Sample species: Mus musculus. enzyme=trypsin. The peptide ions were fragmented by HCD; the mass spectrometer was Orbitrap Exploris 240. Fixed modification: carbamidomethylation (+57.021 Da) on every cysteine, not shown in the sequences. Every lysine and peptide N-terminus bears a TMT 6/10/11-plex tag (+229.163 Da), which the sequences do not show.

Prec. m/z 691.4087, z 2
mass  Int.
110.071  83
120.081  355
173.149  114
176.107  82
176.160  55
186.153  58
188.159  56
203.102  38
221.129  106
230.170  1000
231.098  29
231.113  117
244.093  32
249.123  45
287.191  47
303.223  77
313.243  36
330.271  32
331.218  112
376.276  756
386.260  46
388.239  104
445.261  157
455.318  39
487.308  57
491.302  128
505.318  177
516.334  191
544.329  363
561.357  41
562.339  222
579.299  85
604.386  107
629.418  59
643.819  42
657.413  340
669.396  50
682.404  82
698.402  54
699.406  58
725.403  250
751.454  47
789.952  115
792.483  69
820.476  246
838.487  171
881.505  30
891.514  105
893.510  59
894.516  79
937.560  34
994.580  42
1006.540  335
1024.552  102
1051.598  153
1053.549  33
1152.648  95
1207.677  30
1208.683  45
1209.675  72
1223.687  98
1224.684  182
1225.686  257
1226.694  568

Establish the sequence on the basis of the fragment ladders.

Precursor: m/z 691.4087; charge: 2+; neutral mass: 1380.803 Da.

y ladder from the C-terminus, baseline water + proton = 19.018:
y1 376.276: +357.258 = K(+229.16)
y2 491.302: +115.026 = D
y3 562.339: +71.037 = A
y4 725.403: +163.064 = Y
y5 838.487: +113.084 = L/I
y6 937.560: +99.073 = V
y7 994.580: +57.020 = G
y8 1051.598: +57.018 = G
Taking the last y ion from MH+ leaves 330.21 = T with the terminal +229.16

Here is the b series, read from the N-terminus and starting from a proton (1.007):
b1 331.218: +330.211 = T with the terminal +229.16
b2 388.239: +57.021 = G
b3 445.261: +57.022 = G
b4 544.329: +99.068 = V
b5 657.413: +113.084 = L/I
b6 820.476: +163.063 = Y
b7 891.514: +71.038 = A
b8 1006.540: +115.026 = D
From the final b ion to the full peptide (MH+, water subtracted): 357.26 = K(+229.16)

The matched peptide is TGGVLYADK, calculated mass 1380.802 Da. The steps do not tell L from I, so the letters chosen there are not shown by the ladders.

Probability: 99%
Fragment matches: 376.276 = y1, 491.302 = y2, 562.339 = y3, 725.403 = y4, 838.487 = y5, 937.560 = y6, 994.580 = y7, 1051.598 = y8, 331.218 = b1, 388.239 = b2, 445.261 = b3, 544.329 = b4, 657.413 = b5, 820.476 = b6, 891.514 = b7, 1006.540 = b8, 303.223 = a1, 516.334 = a4, 629.418 = a5, 792.483 = a6, 682.404 = parent-H2O++, 230.170 = intact tag